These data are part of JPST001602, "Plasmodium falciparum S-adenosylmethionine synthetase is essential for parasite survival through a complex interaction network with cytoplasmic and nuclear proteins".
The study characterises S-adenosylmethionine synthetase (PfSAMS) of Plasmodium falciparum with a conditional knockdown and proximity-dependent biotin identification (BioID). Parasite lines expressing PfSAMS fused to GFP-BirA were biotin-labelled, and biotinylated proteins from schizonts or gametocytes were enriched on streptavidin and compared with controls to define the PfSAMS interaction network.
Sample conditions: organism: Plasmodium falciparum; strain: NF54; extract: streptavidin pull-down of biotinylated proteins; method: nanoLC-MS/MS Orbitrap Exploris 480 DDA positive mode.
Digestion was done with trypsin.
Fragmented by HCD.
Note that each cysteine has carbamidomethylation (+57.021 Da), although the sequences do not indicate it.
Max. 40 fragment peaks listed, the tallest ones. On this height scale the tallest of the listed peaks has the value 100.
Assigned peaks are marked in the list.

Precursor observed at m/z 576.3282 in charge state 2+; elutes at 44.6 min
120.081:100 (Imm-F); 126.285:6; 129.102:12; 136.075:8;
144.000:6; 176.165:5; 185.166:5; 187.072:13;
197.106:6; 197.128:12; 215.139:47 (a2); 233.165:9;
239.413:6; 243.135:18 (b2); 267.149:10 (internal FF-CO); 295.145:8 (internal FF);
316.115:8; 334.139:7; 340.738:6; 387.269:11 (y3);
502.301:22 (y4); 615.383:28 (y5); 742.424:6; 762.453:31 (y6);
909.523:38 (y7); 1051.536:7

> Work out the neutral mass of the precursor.
First m/z − 1.00728, then × 2: 1150.642 Da.

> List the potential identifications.
EIFFLDVLR 0.99